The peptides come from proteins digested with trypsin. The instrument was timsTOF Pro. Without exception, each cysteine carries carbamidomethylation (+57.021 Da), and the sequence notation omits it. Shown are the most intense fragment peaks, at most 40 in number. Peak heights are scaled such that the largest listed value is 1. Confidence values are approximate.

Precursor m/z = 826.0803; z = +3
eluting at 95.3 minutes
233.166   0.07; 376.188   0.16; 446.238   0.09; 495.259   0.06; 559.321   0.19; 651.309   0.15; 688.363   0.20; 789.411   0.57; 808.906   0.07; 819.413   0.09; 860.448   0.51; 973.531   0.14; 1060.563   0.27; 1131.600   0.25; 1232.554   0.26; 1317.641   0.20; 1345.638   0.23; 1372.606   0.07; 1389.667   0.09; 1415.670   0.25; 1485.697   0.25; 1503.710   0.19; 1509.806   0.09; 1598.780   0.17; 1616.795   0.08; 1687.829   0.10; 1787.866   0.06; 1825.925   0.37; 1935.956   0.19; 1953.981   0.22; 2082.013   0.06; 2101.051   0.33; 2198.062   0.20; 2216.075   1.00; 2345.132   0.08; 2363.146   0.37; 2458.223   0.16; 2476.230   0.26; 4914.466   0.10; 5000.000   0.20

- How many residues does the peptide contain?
  22 residues in total.

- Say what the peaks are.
  446.24,y4
559.32,y5 +I
688.36,y6 +E
789.41,y7 +T
860.45,y8 +A
973.53,y9 +L
1060.56,y10 +S
1131.60,y11 +A
1509.81,y14 +HQI
1825.93,y17 +GMQ
1953.98,y18 +Q
2101.05,y19 +F
2216.08,y20 +D
2363.15,y21 +F
376.19,b3 +IFD
651.31,b5 +FQ
1232.55,b10
1345.64,b11 +I
1503.71,b13 +AS
1616.80,b14 +L
808.91,b14++
1687.83,b15 +A
1935.96,y18-H2O
2198.06,y20-H2O
2345.13,y21-H2O
1485.70,b13-H2O
1598.78,b14-H2O
233.17,a2
1317.64,a11
2476.23,precursor

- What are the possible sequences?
  IFDFQGMQHQIASLATEIEAAR
ID confidence: secure
Close rivals: none found

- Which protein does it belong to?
  Short/branched chain specific acyl-CoA dehydrogenase, mitochondrial (VCS650_LOCUS23940, A0A814UEZ0, Adineta steineri), residues 310 to 331; the same sequence is also encoded elsewhere (other genes: 6).

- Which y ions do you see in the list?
  y4, y5, y6, y7, y8, y9, y10, y11, y14, y17, y18, y19, y20 and y21.